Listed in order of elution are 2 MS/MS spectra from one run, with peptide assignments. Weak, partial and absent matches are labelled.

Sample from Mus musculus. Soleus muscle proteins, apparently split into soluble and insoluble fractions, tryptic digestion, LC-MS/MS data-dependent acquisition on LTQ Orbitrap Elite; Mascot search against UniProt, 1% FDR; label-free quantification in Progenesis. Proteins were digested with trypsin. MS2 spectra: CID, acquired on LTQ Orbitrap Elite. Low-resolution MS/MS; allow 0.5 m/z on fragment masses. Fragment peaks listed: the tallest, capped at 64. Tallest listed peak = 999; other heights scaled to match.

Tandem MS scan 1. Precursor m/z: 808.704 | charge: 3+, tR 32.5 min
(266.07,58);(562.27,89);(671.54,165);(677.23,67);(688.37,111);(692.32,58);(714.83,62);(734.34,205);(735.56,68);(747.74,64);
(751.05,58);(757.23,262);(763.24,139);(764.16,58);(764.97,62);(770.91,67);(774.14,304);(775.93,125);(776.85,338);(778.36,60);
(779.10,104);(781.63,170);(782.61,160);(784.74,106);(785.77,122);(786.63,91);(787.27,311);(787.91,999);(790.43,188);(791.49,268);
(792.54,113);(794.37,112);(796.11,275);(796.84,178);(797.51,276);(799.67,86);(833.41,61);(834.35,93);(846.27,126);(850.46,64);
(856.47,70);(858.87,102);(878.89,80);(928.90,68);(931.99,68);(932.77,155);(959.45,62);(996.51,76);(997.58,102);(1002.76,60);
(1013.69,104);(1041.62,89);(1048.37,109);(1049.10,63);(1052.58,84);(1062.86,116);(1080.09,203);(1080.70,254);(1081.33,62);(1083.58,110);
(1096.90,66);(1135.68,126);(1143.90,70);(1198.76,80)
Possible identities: {"HQGVM[+15.9949]VGMGQK[+57.0215]DSYVGDEAQSK": 0.75, "HQGVM[+15.9949]VGMGQKD[+57.0215]SYVGDEAQSK": 0.10}
Positional isomers that this scan does not fully resolve.
Assigned peaks (first sequence): 562.27 is y5, 677.23 is y6, 734.34 is y7, 833.41 is y8, 1083.58 is y10, 692.32 is y12(2+), 784.74 is y14(2+), 850.46 is y15(2+), 878.89 is y16(2+), 1080.09 is y20(2+), 1143.90 is y21(2+), 763.24 is y21(3+), 266.07 is b2, 856.47 is b8, 1041.62 is b10, 671.54 is b12(2+), 796.84 is b14(2+), 846.27 is b15(2+), 931.99 is b17(2+), 775.93 is y14-H2O(2+), 787.27 is b14-H2O(2+)

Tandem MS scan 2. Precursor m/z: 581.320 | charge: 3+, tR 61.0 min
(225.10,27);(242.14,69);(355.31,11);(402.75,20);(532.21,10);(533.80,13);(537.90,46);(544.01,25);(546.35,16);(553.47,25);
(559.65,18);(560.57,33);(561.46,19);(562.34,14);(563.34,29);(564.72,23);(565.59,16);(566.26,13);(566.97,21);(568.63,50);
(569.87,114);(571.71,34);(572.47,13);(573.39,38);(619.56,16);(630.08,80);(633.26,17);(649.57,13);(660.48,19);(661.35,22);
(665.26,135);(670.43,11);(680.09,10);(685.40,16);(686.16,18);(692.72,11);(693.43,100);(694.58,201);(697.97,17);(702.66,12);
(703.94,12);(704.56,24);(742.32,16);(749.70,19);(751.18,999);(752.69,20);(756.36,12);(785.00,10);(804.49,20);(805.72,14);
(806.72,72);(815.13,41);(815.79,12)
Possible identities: not identified